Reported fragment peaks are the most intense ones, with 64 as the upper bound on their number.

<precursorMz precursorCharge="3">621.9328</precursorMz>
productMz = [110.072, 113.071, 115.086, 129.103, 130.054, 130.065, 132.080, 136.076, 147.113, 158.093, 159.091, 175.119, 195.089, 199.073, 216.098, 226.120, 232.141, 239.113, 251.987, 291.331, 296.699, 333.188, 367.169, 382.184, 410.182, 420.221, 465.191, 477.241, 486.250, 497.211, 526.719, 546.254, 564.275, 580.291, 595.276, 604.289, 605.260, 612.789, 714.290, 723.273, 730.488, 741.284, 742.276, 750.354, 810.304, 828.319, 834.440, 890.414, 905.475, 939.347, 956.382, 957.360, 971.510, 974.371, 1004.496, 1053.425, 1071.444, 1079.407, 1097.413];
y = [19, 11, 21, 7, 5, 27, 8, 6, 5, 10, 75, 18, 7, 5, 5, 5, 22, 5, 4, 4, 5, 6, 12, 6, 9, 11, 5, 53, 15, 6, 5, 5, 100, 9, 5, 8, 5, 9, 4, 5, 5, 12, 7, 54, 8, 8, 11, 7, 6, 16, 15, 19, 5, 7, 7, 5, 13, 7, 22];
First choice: SEGHSEDSERWSGSASR (good)
Mods: none; Elemental formula: C73H110N26O32; Theoretical neutral mass: 1862.7779 Da; Bond coverage: 6 of 16; From protein: Filaggrin (FLG, P20930); Organism: Homo sapiens; Measured neutral mass: 1862.777 Da; Termini: one end was not made by the enzyme; Order not shown by the fragments: S1-R10, A15-S16
Ions assigned: {"175.119": "y1", "333.188": "y3", "420.221": "y4", "477.241": "y5", "564.275": "y6", "750.354": "y7", "158.093": "y1-NH3", "367.169": "y7-NH3(2+)", "199.073": "b2-H2O", "1097.413": "b10-NH3", "195.089": "internal-GH", "216.098": "internal-GSA", "110.072": "immonium H", "159.091": "immonium W"}

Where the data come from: Sample organism: Homo sapiens. Experimental condition: material: laser-microdissected kidney biopsy tissue (FFPE); clinical group: idiopathic nephrotic syndrome. Enzymatic digestion was performed using trypsin. Instrument: Orbitrap Exploris 480, HCD.